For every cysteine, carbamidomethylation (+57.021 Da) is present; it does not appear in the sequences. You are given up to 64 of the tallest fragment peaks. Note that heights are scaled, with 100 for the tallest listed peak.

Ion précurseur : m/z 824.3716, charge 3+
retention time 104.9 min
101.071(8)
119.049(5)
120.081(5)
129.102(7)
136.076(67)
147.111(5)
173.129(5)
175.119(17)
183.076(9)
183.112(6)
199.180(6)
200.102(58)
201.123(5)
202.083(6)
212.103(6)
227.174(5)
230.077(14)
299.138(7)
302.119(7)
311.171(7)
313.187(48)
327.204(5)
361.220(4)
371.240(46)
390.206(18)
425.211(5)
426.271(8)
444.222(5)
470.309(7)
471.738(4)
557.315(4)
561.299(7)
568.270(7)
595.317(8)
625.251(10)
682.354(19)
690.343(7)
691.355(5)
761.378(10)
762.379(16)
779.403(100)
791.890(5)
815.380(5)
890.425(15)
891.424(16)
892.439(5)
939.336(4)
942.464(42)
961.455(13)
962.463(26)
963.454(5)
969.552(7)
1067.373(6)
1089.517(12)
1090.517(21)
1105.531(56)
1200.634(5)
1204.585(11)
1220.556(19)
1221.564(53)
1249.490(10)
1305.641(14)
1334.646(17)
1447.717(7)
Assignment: NDGEDSYGTQVTVYYPSGLSYR - secure
Elemental formula: C108H155N27O40; Theoretical neutral mass: 2470.0925 Da; Precursor mass error: +0.2 ppm; Share of listed intensity explained: 48%; Precursor neutral mass: 2470.093 Da; Order not shown by the fragments: N1-D2, G3-T9, G18-L19, S20-Y21
Ion assignments:
101.071 Q immonium
136.076 Y immonium
173.129 VT-CO internal
175.119 y1
183.112 VT-H2O internal
201.123 VT internal
202.083 a2
230.077 b2
390.206 y7++
425.211 y3
471.738 y8++
595.317 y5
682.354 y6
762.379 y7-NH3
779.403 y7
939.336 b9
942.464 y8
962.463 y17-NH3++
1067.373 b10
1105.531 y9
1204.585 y10
1249.490 b12-H2O
1305.641 y11

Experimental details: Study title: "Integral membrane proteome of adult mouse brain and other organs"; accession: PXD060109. The sample comes from Mus musculus. The sample: genotype: wild type; material: spleen; extract: integral membrane fraction (carbonate-extracted); time: adult. The sample was digested using trypsin.